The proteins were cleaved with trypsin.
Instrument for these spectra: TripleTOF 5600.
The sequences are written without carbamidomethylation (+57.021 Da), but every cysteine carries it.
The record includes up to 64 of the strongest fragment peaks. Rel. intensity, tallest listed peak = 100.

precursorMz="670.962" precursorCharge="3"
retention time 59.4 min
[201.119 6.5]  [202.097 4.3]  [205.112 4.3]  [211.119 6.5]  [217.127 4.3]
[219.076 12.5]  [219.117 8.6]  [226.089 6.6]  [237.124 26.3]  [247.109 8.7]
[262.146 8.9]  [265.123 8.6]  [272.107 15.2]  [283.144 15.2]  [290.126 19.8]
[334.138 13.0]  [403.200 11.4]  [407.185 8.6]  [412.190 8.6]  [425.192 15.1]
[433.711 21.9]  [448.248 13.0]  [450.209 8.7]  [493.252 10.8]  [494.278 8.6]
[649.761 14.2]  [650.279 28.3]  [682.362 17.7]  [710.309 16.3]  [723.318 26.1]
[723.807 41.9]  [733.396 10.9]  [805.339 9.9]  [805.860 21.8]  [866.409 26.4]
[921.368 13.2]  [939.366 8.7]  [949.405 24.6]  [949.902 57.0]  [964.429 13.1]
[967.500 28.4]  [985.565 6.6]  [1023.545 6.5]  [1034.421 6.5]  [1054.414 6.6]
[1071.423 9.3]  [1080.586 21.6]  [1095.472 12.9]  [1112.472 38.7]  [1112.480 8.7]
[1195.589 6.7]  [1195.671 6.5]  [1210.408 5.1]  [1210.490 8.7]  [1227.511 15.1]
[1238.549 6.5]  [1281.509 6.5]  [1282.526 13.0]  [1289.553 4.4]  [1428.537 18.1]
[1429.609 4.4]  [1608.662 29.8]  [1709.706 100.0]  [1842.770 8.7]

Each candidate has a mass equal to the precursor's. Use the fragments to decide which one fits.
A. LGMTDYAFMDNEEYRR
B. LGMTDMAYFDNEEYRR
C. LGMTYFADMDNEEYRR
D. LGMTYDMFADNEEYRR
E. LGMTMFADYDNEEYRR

Which one? C, LGMTYFADMDNEEYRR. Matched b and y ions stand at 8 for A, 7 for B, 10 for C, 8 for D and 7 for E.

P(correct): 0.99
Labelled peaks: 1709.706 y13, 1608.662 y12, 866.409 y6, 723.318 y11²⁺, 949.405 y15²⁺, 433.711 y6²⁺, 425.192 y6-NH3²⁺, 1227.511 y9, 964.429 y7-NH3, 334.138 int FAD, 1095.472 y8-NH3, 403.200 b4, 1112.480 y8, 1210.490 y9-NH3, 494.278 y3, 1281.509 y10-NH3